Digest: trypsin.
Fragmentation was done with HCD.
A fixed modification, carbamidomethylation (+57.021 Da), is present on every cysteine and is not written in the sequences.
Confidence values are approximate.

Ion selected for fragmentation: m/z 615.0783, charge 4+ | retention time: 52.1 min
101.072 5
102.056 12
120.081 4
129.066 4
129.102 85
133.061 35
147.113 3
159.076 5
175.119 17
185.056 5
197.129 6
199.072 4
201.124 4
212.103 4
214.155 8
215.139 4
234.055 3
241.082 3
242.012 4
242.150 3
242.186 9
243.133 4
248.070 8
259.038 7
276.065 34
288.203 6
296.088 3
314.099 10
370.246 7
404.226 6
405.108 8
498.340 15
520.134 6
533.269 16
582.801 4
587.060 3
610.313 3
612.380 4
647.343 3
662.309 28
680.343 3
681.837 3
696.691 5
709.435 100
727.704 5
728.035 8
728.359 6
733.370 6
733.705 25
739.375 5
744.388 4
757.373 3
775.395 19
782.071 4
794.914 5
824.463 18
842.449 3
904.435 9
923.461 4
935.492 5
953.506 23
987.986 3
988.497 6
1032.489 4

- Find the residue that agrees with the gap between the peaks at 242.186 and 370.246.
  The spacing comes out at 128.060. That corresponds to glutamine (Q), residue mass 128.059.

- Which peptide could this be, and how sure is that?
  #1 LKQIEEQTKKAQQELEEQTR - very strong

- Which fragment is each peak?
  175.119 -> y1, 404.226 -> y3, 533.269 -> y4, 662.309 -> y5, 775.395 -> y6, 904.435 -> y7, 1032.489 -> y8, 680.343 -> y11^2, 744.388 -> y12^2, 794.914 -> y13^2, 923.461 -> y15^2, 987.986 -> y16^2, 696.691 -> y17^3, 739.375 -> y18^3, 782.071 -> y19^3, 242.186 -> b2, 370.246 -> b3, 612.380 -> b5, 757.373 -> y6-H2O, 953.506 -> b8-NH3, 101.072 -> immonium Q, 102.056 -> immonium E, 988.497 -> y16^2 13C

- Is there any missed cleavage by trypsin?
  Number missed: 3, directly after K2, K9 and K10.

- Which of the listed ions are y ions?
  y1, y3, y4, y5, y6, y7, y8, y11, y12, y13, y15, y16, y17, y18 and y19.

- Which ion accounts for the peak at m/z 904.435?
  For m/z 904.435, the assignment is y7: the last 7 residues (ELEEQTR), charge 1+.

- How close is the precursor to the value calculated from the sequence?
  m/z (calc) = 615.0790; error = -1.2 ppm.